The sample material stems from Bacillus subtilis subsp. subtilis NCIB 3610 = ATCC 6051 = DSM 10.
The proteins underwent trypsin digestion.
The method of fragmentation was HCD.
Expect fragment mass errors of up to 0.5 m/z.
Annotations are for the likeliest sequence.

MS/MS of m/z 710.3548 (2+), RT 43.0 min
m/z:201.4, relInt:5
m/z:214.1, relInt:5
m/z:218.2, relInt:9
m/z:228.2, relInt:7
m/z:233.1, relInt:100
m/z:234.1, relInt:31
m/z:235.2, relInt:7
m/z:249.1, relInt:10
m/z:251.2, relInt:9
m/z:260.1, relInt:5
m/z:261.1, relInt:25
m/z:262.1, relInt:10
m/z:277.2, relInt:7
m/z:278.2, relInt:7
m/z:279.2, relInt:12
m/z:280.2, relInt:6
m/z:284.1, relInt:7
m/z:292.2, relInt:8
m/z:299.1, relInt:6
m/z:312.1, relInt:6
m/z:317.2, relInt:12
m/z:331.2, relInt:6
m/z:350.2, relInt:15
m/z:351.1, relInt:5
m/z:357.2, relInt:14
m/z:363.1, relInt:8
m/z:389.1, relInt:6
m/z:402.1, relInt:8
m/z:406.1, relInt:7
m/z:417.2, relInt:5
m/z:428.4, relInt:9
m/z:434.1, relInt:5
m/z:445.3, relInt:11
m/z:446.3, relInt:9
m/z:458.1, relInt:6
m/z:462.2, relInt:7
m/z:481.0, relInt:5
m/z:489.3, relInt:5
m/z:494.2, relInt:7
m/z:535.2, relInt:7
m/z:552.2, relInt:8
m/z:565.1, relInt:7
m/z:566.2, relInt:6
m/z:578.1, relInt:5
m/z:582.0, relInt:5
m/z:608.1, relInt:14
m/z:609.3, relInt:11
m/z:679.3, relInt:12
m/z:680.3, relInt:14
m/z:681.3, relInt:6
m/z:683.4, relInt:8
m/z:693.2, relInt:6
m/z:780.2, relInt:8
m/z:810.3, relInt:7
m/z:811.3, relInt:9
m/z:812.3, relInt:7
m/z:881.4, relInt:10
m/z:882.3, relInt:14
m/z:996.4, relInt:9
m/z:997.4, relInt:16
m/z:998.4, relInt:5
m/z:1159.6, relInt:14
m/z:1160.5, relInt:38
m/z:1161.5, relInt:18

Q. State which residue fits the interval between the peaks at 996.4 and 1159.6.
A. Here the gap is 163.2, a match for tyrosine (Y) with its residue mass of 163.1.

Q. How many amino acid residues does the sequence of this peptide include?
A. Length: 12 residues.

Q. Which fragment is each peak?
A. 218.2: y2, 233.1: a2, 261.1: b2, 299.1: y3-H2O, 317.2: y3, 406.1: b3-H2O, 445.3: y4, 679.3: y6, 881.4: y8, 996.4: y9, 1159.6: y10

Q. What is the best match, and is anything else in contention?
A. FIYDAMAYQVAK
How sure: 0.99
Other possibilities: none found